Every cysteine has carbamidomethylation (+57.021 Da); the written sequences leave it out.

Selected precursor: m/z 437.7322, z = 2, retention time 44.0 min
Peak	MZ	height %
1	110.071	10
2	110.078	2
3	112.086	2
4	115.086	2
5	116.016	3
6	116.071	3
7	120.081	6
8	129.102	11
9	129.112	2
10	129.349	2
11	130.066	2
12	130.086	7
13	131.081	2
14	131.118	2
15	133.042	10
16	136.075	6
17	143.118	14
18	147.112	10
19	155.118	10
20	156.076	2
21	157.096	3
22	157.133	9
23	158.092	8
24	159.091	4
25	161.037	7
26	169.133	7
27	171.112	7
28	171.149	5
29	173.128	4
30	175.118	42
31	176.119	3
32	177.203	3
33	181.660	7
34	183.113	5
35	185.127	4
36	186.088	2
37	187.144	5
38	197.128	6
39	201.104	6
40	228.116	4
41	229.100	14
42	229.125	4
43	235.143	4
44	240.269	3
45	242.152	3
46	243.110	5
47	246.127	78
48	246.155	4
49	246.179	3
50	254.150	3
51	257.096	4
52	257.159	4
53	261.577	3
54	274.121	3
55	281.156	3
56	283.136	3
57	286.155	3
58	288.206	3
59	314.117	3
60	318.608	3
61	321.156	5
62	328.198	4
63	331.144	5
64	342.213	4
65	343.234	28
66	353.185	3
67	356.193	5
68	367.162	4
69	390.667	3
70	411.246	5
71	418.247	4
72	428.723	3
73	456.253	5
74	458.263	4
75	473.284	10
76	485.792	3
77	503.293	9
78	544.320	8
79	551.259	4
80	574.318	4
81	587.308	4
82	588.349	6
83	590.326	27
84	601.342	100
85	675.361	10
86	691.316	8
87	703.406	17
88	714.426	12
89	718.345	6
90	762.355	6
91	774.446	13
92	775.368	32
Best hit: CLGANLAR
Assignment confidence: 50%
Alternative assignments: CIGANLAR (prob. 50%)
Observed mass: 873.450 Da
Fragment ions (best match): [(175.118, "y1"), (246.155, "y2"), (473.284, "y4"), (544.320, "y5"), (601.342, "y6"), (714.426, "y7"), (274.121, "b2"), (331.144, "b3"), (158.092, "y1-NH3"), (342.213, "y3-NH3"), (456.253, "y4-NH3"), (133.042, "a1"), (246.127, "a2"), (428.723, "p-H2O²⁺"), (242.152, "internal LGA"), (243.110, "internal GAN"), (356.193, "internal LGAN"), (112.086, "immonium R-NH3"), (129.112, "immonium R")]

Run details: The sample was sourced from Mycobacterium tuberculosis H37Rv. Proteins were proteolysed with trypsin. The mass spectrometer used for acquisition was Orbitrap Eclipse.